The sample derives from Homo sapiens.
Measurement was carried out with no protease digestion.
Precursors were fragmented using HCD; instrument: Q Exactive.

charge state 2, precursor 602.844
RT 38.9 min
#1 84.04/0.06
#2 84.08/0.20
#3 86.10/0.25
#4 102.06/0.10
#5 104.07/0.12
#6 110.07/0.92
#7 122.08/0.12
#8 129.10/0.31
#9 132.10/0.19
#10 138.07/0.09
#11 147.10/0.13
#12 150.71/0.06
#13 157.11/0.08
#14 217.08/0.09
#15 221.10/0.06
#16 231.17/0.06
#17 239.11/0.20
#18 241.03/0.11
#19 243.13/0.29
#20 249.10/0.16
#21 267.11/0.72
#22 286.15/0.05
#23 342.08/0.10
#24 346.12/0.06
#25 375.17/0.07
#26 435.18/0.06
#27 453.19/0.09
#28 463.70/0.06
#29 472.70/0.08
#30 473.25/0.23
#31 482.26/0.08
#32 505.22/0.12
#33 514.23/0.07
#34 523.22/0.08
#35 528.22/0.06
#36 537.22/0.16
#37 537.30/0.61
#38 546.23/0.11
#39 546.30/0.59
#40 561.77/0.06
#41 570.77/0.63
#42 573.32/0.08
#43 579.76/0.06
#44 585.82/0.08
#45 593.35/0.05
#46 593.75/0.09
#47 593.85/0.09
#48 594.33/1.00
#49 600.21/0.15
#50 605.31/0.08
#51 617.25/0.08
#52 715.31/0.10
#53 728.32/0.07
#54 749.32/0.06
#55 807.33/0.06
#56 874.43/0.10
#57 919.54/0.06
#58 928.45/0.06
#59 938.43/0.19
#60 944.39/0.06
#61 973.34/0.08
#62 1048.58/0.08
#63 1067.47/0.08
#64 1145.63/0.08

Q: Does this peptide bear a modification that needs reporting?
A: Nope.

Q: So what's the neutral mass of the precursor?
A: By the relation M = (m/z − 1.00728) × 2, M is 1203.673 Da.

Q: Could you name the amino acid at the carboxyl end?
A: L/I (leucine or isoleucine).

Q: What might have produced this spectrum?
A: REIFRNEKL
Estimated probability: 0.99
Next best: none close

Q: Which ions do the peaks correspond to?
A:
84.04	imm. E-H2O
84.08	imm. K-NH3
86.10	imm. L/I
102.06	imm. E
132.10	y1
286.15	b2
473.25	b7^2
537.30	b8^2
546.30	b4
593.85	precursor-H2O^2
594.33	precursor-NH3^2
919.54	y7
928.45	b7-NH3
1048.58	y8
Likely co-fragmented peptide: HEWM(ox)KSEEL (2+, m/z 602.77): b2 267.11, b3 453.19, y5 605.31, b5 728.32, y7 938.43, b7 944.39, y8 1067.47